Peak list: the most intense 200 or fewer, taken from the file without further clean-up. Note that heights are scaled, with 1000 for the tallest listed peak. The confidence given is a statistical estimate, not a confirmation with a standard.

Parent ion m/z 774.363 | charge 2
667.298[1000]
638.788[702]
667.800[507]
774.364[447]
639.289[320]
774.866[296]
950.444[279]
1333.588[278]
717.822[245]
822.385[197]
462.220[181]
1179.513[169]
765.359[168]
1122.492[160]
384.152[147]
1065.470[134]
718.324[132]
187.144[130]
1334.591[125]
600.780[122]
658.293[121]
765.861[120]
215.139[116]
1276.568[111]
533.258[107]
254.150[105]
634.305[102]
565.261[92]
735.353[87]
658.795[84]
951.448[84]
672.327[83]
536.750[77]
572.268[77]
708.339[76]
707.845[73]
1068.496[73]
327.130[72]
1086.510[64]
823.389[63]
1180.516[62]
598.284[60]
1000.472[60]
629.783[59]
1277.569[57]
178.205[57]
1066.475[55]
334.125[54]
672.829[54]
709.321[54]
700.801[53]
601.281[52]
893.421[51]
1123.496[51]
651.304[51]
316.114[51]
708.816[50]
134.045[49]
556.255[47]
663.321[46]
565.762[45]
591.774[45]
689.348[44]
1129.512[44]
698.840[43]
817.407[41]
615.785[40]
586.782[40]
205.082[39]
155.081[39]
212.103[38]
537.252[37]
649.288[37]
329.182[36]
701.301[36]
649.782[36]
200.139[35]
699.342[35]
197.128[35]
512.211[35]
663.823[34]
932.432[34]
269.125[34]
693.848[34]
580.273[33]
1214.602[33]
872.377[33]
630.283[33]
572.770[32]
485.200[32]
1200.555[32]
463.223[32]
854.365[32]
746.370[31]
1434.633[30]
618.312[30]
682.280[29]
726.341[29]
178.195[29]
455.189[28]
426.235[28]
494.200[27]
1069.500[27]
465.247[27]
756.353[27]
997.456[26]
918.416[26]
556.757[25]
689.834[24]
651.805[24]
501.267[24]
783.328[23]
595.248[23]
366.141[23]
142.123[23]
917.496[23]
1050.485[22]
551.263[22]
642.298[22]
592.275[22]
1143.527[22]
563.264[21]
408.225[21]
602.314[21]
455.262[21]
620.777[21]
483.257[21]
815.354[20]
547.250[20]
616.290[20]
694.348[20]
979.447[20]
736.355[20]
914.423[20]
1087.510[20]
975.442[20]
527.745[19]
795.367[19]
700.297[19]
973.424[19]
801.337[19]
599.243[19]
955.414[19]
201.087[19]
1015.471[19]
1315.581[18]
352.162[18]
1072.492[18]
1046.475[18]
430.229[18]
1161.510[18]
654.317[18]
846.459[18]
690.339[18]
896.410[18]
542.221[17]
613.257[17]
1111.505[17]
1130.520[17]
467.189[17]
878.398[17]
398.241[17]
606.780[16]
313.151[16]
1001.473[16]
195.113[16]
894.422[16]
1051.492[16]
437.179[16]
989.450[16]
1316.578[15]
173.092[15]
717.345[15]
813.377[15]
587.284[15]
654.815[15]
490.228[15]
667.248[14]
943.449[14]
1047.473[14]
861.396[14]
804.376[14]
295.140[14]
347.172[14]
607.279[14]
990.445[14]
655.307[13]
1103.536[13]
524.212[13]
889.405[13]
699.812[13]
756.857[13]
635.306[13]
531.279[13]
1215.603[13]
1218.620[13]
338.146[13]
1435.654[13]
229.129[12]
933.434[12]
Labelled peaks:
m/z 134.045: y1
m/z 205.082: y2
m/z 334.125: y3
m/z 462.220: y4
m/z 533.258: y5
m/z 634.305: y6
m/z 735.353: y7
m/z 822.385: y8
m/z 893.421: y9
m/z 950.444: y10
m/z 1065.470: y11
m/z 1122.492: y12
m/z 1179.513: y13
m/z 1276.568: y14
m/z 638.788: y14²⁺
m/z 1333.588: y15
m/z 667.298: y15²⁺
m/z 1434.633: y16
m/z 717.822: y16²⁺
m/z 215.139: b2
m/z 426.235: b5
m/z 483.257: b6
m/z 598.284: b7
m/z 655.307: b8
m/z 726.341: b9
m/z 813.377: b10
m/z 914.423: b11
m/z 1015.471: b12
m/z 1086.510: b13
m/z 1214.602: b14
m/z 672.327: b15²⁺
m/z 707.845: b16²⁺
m/z 316.114: y3-H2O
m/z 717.345: y7-H2O
m/z 804.376: y8-H2O
m/z 932.432: y10-H2O
m/z 1161.510: y13-H2O
m/z 629.783: y14-H2O²⁺
m/z 1315.581: y15-H2O
m/z 658.293: y15-H2O²⁺
m/z 708.816: y16-H2O²⁺
m/z 197.128: b2-H2O
m/z 254.150: b3-H2O
m/z 408.225: b5-H2O
m/z 465.247: b6-H2O
m/z 580.273: b7-H2O
m/z 708.339: b9-H2O
m/z 795.367: b10-H2O
m/z 896.410: b11-H2O
m/z 997.456: b12-H2O
m/z 1068.496: b13-H2O
m/z 663.321: b15-H2O²⁺
m/z 698.840: b16-H2O²⁺
m/z 187.144: a2
m/z 398.241: a5
m/z 455.262: a6
m/z 765.359: p-H2O²⁺
m/z 774.364: p²⁺
m/z 155.081: int GP
m/z 173.092: int TA
m/z 200.139: int AK
m/z 201.087: int EA
m/z 212.103: int GPG
m/z 269.125: int GPGG
m/z 313.151: int TGPG
m/z 327.130: int PGGD
m/z 329.182: int AKE
m/z 384.152: int PGGDG
m/z 430.229: int TAKE
m/z 455.189: int PGGDGA
m/z 463.223: y4 iso1
m/z 630.283: y14-H2O²⁺ iso1
m/z 635.306: y6 iso1
m/z 639.289: y14²⁺ iso1
m/z 658.795: y15-H2O²⁺ iso1
m/z 663.823: b15-H2O²⁺ iso1
m/z 667.800: y15²⁺ iso1
m/z 672.829: b15²⁺ iso1
m/z 699.342: b16-H2O²⁺ iso1
m/z 709.321: y16-H2O²⁺ iso1
m/z 718.324: y16²⁺ iso1
m/z 736.355: y7 iso1
m/z 765.861: p-H2O²⁺ iso1
m/z 774.866: p²⁺ iso1
m/z 823.389: y8 iso1
m/z 894.422: y9 iso1
m/z 933.434: y10-H2O iso1
m/z 951.448: y10 iso1
m/z 1066.475: y11 iso1
m/z 1069.500: b13-H2O iso1
m/z 1087.510: b13 iso1
m/z 1123.496: y12 iso1
m/z 1180.516: y13 iso1
m/z 1215.603: b14 iso1
m/z 1277.569: y14 iso1
m/z 1316.578: y15-H2O iso1
m/z 1334.591: y15 iso1
Peptide call: LTGPGGDGASTTAKEAD
Posterior probability: 99%
Formula: C62H102N18O28; Monoisotopic mass: 1546.7111 Da; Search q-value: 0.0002; Protein match: Uncharacterized protein (LOC112272658, A0A2K1IX92); Organism: Physcomitrium patens; Neutral mass: 1546.711 Da

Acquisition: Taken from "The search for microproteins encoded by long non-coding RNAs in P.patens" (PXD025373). The material is from Physcomitrium patens. Recorded for this sample: material: gametophore; extract: endogenous peptides. Which protease was used? None; the peptides were measured undigested. The spectra come from Q Exactive HF, and fragmentation was by HCD.